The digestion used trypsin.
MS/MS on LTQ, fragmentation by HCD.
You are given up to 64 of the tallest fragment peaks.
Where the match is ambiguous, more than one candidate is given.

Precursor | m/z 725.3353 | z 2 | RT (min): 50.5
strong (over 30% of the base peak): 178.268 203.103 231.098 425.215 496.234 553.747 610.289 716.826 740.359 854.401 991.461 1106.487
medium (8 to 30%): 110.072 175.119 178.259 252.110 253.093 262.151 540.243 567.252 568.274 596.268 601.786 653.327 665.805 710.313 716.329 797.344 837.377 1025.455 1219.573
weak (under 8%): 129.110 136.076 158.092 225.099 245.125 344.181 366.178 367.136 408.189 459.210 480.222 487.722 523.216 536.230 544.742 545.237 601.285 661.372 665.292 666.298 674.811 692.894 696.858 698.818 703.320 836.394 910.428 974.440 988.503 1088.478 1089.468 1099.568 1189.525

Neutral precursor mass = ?
1448.656 Da, the result of (m/z minus 1.00728) times 2.

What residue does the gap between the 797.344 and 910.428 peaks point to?
Gap of 113.084 observed, consistent with residue mass 113.084 for leucine or isoleucine (L/I).

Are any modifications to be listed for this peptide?
No reportable modification.

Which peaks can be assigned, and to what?
y1 175.119
y2 262.151
y3 425.215
y4 540.243
y5 653.327
y6 740.359
y7 854.401
y8 991.461
y8++ 496.234
y9 1106.487
y9++ 553.747
y10 1219.573
y10++ 610.289
y11++ 674.811
b2 231.098
b3 344.181
b4 459.210
b5 596.268
b6 710.313
b7 797.344
b8 910.428
b9 1025.455
y1-NH3 158.092
y2-NH3 245.125
y3-NH3 408.189
y4-NH3 523.216
y7-H2O 836.394
y7-NH3 837.377
y8-NH3 974.440
y8-NH3++ 487.722
y9-H2O 1088.478
y9-NH3 1089.468
y9-H2O++ 544.742
y9-NH3++ 545.237
y10-H2O++ 601.285
y11-H2O++ 665.805
y11-NH3++ 666.298
a2 203.103
a5 568.274
precursor-H2O++ 716.329
precursor-NH3++ 716.826
int DH-CO 225.099
int HN 252.110
int DH 253.093
int IDH 366.178
int DHN 367.136
int IDHN 480.222
Imm-H 110.072
Imm-Y 136.076
y10-H2O++ 13C 601.786

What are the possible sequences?
TEIDHNSIDYSR (prob. 99%)

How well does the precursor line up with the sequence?
The theoretical m/z is 725.3339, which gives an error of +2.0 ppm.

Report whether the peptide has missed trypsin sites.
No missed cleavages.